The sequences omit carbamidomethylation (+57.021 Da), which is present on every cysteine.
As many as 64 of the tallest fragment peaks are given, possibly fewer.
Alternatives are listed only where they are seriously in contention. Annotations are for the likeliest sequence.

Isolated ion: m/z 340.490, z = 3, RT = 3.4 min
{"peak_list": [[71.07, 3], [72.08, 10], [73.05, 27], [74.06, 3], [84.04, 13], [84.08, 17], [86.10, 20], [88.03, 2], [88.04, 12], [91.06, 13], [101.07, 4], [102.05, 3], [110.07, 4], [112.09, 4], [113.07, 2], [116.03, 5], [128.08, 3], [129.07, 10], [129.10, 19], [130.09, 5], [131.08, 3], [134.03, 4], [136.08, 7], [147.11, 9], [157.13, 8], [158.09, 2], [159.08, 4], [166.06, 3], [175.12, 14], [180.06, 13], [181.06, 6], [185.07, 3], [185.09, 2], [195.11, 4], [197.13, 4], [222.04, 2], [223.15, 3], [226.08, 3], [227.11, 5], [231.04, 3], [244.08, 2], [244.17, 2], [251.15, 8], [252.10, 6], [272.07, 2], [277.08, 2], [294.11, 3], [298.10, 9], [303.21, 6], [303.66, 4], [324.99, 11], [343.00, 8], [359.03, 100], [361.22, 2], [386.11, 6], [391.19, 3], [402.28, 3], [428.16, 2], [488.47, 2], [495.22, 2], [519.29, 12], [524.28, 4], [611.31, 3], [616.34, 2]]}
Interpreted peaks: 147.11 y1 +K | 74.06 y1^2 | 303.21 y2 +R | 519.29 y4 +SE | 616.34 y5 +P | 129.10 y1-18 | 130.09 y1-17 | 272.07 b2-17 | 386.11 b3-18 | 101.07 a1 | 84.04 imm. E-18 | 84.08 imm. K-17 | 88.04 imm. D | 102.05 imm. E | 112.09 imm. R-17
Hits: {"QCDPSERK": "90%"}
Molecular formula: C39H66N14O16S
Theoretical neutral mass: 1018.4502 Da
Matched intensity: 24%
Protein match: Mitochondrial amidoxime-reducing component 1 (MTARC1, Q5VT66)
Residues: 299-306
Measured neutral mass: 1018.448 Da
Order not shown by the fragments: Q1-D3, S5-E6

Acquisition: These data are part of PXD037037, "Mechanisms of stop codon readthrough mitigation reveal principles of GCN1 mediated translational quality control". Species listed for the study: Caenorhabditis elegans and Homo sapiens. Protease: trypsin. Fragmentation: HCD; instrument: Q Exactive HF.